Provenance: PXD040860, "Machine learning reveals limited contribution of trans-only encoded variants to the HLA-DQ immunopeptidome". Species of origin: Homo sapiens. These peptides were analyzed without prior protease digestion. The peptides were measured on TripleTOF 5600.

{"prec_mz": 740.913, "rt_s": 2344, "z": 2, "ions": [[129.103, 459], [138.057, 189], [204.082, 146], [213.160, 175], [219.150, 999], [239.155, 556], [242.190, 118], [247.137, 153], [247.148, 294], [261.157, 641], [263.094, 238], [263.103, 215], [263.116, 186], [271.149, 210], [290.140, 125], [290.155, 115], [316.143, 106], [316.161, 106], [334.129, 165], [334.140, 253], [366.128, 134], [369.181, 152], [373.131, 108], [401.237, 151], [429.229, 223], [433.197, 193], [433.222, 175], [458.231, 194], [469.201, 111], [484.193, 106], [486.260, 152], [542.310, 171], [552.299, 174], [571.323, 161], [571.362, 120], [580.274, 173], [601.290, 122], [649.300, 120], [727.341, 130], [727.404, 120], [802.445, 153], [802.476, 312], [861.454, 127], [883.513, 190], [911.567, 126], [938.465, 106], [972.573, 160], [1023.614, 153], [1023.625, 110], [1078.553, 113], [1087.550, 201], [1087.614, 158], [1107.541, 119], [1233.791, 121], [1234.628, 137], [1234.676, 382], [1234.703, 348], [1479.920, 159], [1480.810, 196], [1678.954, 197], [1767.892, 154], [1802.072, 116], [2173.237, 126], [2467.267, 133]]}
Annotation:
- 219.150: a2
- 261.157: y2
- 1234.676: y11
- 802.476: y7
- 247.148: b2
- 334.140: int(FDA)
- 1480.810: precursor
- 883.513: y8-18
- 580.274: b5
- 972.573: y9
- 1087.614: y10
- 1107.541: b10
Possible sequences:
  FVFDAVTDVIIKN: confident
Modified residues: none | Elemental formula: C70H109N15O20 | Calculated mass: 1479.7973 Da | Share of listed intensity explained: 31% | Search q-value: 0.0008 | Neutral mass: 1479.811 Da | Residues whose order the peaks leave open: F1-V2, T7-I10, K12-N13